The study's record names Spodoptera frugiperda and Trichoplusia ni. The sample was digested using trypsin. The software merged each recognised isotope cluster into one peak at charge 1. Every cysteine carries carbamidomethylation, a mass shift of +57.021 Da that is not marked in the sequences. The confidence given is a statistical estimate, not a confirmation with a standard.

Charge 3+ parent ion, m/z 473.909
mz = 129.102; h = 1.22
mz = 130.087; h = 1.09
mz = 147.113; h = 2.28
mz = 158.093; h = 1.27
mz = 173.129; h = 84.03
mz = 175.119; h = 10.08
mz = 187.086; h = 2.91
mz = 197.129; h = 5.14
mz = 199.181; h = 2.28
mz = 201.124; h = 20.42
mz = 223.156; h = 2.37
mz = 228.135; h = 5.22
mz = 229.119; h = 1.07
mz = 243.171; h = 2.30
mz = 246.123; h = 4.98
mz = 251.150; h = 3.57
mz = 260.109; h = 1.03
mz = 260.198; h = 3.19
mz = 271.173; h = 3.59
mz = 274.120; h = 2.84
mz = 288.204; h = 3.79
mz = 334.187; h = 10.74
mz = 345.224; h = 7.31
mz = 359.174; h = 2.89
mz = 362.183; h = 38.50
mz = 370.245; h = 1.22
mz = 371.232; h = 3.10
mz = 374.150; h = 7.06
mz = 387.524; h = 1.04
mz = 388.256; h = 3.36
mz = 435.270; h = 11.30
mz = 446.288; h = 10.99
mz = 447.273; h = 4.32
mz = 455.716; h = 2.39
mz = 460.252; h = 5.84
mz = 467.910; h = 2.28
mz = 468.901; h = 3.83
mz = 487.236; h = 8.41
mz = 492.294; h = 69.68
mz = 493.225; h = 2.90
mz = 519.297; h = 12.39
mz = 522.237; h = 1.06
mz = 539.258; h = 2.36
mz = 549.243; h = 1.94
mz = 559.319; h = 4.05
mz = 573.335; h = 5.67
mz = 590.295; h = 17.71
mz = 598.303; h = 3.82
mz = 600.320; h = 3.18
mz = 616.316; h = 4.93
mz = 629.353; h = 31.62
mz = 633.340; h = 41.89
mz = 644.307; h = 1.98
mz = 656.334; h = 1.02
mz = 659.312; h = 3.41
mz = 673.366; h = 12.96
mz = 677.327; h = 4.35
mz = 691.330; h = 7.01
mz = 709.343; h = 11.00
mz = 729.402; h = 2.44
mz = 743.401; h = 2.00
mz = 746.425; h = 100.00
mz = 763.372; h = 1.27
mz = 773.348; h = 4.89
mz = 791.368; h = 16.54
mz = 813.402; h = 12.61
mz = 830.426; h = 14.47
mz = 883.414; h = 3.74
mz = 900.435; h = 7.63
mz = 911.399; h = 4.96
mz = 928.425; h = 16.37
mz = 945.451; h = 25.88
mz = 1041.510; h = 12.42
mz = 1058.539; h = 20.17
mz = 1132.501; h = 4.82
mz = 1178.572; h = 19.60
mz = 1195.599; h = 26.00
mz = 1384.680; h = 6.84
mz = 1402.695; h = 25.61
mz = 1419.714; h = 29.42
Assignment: (-17.03)-QLHLDSNHGFIR - 99%
Elemental formula: C63H94N20O18
Share of listed intensity explained: 52%
Bonds covered: 10 of 11
Neutral mass: 1418.705 Da
Residues the ladder does not order: Q1-L2
Assignments: y1-NH3 = 158.093; y1 = 175.119; a2 = 197.129; LD-CO internal = 201.124; LH-CO internal = 223.156; LD internal = 229.119; LH internal = 251.150; y2-NH3 = 271.173; y2 = 288.204; a3 = 334.187; b3 = 362.183; y3 = 435.270; b8-H2O^2 = 455.716; precursor-H2O^3 = 467.910; y4 = 492.294; b9^2 = 493.225; b5 = 590.295; y10^2 = 598.303; y5 = 629.353; b6-H2O = 659.312; b6 = 677.327; y6 = 743.401; a7 = 763.372; b7 = 791.368; y7-NH3 = 813.402; y7 = 830.426; a8 = 900.435; b8-NH3 = 911.399; b8 = 928.425; y8 = 945.451; y9-NH3 = 1041.510; y9 = 1058.539; y10-NH3 = 1178.572; y10 = 1195.599; precursor = 1419.714